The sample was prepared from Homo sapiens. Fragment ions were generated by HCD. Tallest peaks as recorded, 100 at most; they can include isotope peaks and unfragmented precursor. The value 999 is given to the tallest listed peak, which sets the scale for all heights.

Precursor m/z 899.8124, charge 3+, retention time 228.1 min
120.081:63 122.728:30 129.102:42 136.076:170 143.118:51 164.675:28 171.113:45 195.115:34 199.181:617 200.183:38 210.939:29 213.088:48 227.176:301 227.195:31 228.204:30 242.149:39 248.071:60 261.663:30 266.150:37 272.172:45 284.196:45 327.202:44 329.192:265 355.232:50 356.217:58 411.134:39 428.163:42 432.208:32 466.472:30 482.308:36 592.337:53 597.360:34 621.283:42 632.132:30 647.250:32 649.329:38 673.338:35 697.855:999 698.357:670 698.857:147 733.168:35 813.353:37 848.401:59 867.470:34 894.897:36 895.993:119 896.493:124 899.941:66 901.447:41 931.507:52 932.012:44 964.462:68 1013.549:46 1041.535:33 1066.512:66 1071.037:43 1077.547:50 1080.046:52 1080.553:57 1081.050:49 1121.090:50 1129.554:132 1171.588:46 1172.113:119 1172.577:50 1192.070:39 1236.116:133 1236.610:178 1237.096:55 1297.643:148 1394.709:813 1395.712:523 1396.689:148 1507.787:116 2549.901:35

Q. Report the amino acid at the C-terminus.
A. Arginine, written R.

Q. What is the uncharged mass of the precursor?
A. That works out to 2696.415 Da: (m/z − 1.00728) × 3.

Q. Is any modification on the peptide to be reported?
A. No.

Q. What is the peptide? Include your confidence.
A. LIETTDYAGLIIPPAPTKPDFDGPR
Reliability: high, 99%

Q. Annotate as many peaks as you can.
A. immonium F (120.081), immonium Y (136.076), GL-CO internal (143.118), GL internal (171.113), a2 (199.181), a2 M+1 (200.183), PD internal (213.088), b2 (227.176), AGL internal (242.149), PPA internal (266.150), y2 (272.172), GLI internal (284.196), PTK internal (327.202), y3 (329.192), AGLI internal (355.232), b3 (356.217), y12 2+ (649.329), b6 (673.338), y13 2+ (697.855), y13 2+ M+1 (698.357), y13 2+ M+2 (698.857), y16 2+ (867.470), y17 2+ (895.993), y17 2+ M+1 (896.493), y18 2+ (931.507), y18 2+ M+1 (932.012), b9 (964.462), b10 (1077.547), y21 2+ (1121.090), y10 (1129.554), y22 2+ (1171.588), y23 2+ (1236.116), y23 2+ M+1 (1236.610), y12 (1297.643), y13 (1394.709), y13 M+1 (1395.712), y14 (1507.787)

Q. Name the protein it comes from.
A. Sorting nexin-5 (SNX5, Q9Y5X3), residues 79 to 103.

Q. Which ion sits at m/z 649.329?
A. m/z 649.329, ion y12 2+, the last 12 residues (PAPTKPDFDGPR), charge 2+.